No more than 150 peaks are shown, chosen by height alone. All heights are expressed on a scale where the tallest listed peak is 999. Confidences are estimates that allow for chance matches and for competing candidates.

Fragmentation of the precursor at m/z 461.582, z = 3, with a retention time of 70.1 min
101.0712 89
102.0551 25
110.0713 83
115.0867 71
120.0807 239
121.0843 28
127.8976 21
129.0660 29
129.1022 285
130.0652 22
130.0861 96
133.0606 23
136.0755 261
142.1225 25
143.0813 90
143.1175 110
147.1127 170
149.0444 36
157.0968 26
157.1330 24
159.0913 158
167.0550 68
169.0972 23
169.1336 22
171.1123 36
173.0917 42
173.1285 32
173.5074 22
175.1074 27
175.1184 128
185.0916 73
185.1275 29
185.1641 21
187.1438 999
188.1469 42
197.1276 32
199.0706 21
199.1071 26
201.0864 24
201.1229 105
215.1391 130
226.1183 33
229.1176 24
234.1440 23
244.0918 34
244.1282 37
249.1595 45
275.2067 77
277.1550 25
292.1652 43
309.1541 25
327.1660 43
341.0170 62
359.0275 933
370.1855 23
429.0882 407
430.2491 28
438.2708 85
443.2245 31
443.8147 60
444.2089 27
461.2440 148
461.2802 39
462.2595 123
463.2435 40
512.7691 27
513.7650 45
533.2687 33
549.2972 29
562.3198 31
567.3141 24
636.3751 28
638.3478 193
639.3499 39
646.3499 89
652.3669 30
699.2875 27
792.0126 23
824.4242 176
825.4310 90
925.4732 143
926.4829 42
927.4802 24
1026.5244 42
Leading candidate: TIAATTWAEYKK
Confidence: 99%
Calculated mass: 1381.7242 Da | Share of listed intensity explained: 45% | Bonds covered: 9 of 11 | Observed mass: 1381.724 Da
Fragment assignments:
  147.1127 y1
  275.2067 y2
  438.2708 y3
  567.3141 y4
  638.3478 y5
  824.4242 y6
  925.4732 y7
  463.2435 y7++
  1026.5244 y8
  513.7650 y8++
  215.1391 b2
  129.1022 y1-H2O
  130.0861 y1-NH3
  549.2972 y4-H2O
  197.1276 b2-H2O
  187.1438 a2
  226.1183 int(AAT-H2O)
  244.1282 int(AAT)
  102.0551 imm. E
  136.0755 imm. Y
  159.0913 imm. W
  188.1469 a2 M+1
  639.3499 y5 M+1
  825.4310 y6 M+1
  926.4829 y7 M+1
  927.4802 y7 M+2

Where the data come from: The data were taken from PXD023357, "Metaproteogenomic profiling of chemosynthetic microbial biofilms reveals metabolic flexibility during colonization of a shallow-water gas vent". Experimental condition: organism: microbial mat metagenome (Epsilon- and Gammaproteobacteria); material: filamentous microbial biofilm; setting: shallow-water marine gas vent, about 3 m depth; extract: total protein, Laemmli buffer and urea, in-gel trypsin digest; method: label-free nanoLC-MS/MS, C18, Q Exactive HF, data-dependent acquisition. Digestion protease: trypsin.